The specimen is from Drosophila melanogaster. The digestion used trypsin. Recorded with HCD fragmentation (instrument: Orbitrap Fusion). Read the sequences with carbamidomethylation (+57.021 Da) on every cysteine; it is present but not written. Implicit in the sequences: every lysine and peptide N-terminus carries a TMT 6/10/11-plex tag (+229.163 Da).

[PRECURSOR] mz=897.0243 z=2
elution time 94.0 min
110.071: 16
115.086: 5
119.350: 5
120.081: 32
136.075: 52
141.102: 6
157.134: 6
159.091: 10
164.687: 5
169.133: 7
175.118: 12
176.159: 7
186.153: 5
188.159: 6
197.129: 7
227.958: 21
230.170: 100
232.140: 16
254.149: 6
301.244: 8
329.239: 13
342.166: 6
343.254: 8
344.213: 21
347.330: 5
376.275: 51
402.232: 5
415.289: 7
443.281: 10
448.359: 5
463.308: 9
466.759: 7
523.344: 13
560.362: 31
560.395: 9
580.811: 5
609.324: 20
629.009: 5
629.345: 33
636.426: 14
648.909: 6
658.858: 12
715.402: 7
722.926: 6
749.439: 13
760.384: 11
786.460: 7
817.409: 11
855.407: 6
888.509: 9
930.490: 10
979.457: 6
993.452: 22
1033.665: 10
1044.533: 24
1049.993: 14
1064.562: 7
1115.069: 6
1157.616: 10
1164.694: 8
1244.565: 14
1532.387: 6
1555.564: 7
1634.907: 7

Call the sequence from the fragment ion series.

Charge 2+ and m/z 897.0243 put the neutral mass of the precursor at 1792.034 Da.

y series read C-terminus first; origin at water plus a proton (19.018):
y1 376.275: +357.257 = K(+229.16)
y2 523.344: +147.069 = F
y3 636.426: +113.082 = L/I
y ion 1033.665: +397.239 = residues left unassigned
y ion 1164.694: +131.029 = M
Going from the last y ion to the whole peptide (MH+): 628.35 = residues left unassigned

b series from the N-terminal end, starting value H+ (1.007):
b1 344.213: +343.206 = N with the terminal +229.16
b2 443.281: +99.068 = V
b ion 629.345: +186.064 = a gap, perhaps W, or A + D, or E + G
b ion 760.384: +131.039 = M
b ion 817.409: +57.025 = G
b ion 930.490: +113.081 = L/I
b ion 1044.533: +114.043 = N
b ion 1157.616: +113.083 = L/I
Step from the final b ion to the whole peptide (MH+ - H2O): 617.41 = residues left unassigned

The steps fix NV[186.064 Da]MGLNLLFK, where a mass stands for residues that they leave open. Leu and Ile weigh the same, so both are written L.

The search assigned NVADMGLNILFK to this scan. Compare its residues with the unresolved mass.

- AD: calculated 186.064, observed 186.064
The peptide's calculated mass is 1792.032 Da.

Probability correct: 99%
Peaks accounted for: Imm-F (120.081) | cleaved tag (230.170) | b1 (344.213) | y1 (376.275) | a2 (415.289) | b2 (443.281) | y2 (523.344) | b4 (629.345) | y3 (636.426) | b5 (760.384) | b6 (817.409) | prec-NH3^2+ (888.509) | b7 (930.490) | y7 (1033.665) | b8 (1044.533) | b9 (1157.616) | y8 (1164.694)